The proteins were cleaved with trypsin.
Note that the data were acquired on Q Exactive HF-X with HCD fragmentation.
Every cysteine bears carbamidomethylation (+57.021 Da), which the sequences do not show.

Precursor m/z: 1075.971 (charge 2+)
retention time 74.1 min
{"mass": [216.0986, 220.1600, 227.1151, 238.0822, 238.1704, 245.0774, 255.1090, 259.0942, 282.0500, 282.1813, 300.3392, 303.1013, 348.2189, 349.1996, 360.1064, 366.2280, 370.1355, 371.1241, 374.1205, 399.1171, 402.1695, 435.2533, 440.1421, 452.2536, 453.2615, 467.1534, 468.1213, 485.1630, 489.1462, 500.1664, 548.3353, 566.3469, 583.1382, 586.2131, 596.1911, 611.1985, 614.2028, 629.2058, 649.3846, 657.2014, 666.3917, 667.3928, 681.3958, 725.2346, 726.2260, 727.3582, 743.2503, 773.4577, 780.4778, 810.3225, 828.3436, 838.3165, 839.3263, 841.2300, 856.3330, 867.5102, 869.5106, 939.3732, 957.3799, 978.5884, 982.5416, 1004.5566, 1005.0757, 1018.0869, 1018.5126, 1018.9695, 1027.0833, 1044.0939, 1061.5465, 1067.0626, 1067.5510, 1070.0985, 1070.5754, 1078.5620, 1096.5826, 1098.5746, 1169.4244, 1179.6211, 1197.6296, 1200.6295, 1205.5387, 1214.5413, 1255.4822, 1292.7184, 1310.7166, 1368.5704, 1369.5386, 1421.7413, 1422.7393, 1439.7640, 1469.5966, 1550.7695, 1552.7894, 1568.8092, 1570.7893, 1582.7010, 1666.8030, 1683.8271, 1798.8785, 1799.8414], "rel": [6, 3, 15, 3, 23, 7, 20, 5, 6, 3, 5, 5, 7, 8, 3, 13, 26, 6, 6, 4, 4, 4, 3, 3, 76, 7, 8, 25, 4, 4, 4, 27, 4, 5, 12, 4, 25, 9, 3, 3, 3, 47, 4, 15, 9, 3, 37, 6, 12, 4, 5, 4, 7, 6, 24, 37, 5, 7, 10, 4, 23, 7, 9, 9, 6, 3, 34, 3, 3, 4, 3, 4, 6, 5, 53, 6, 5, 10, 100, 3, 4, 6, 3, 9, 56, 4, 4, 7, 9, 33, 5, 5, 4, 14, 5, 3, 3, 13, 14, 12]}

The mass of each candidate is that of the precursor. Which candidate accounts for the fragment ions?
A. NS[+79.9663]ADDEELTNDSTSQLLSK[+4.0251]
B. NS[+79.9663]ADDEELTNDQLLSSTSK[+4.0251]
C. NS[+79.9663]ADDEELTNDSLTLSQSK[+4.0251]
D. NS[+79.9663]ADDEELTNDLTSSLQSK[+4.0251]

C: NS[+79.9663]ADDEELTNDSLTLSQSK[+4.0251]. The matched b and y ions number 15 for A, 14 for B, 19 for C and 16 for D.

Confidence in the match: high
Interpreted peaks: int TN (216.10) | y2-H2O (220.16) | y2 (238.17) | int DE (245.08) | b3-H3PO4 (255.11) | int EE (259.09) | b2 (282.05) | y3-H2O (348.22) | y3-NH3 (349.20) | int DDE (360.11) | y3 (366.23) | b4-H3PO4 (370.14) | int DEE (374.12) | y4-H2O (435.25) | y4 (453.26) | b4 (468.12) | b5-H3PO4 (485.16) | int DDEE (489.15) | y5-H2O (548.34) | y5 (566.35) | b5 (583.14) | b6-H3PO4 (614.20) | y6-H2O (649.38) | y6 (667.39) | b7-H3PO4 (743.25) | y7 (780.48) | b7 (841.23) | b8-H3PO4 (856.33) | y8 (867.51) | b9-H3PO4 (957.38) | y9 (982.54) | y10-H2O (1078.56) | y10 (1096.58) | y11-H2O (1179.62) | y11 (1197.63) | y12-H2O (1292.72) | y12 (1310.72) | y13-H2O (1421.74) | y13-NH3 (1422.74) | y13 (1439.76) | y14 (1568.81) | y15-NH3 (1666.80) | y15 (1683.83) | y16 (1798.88)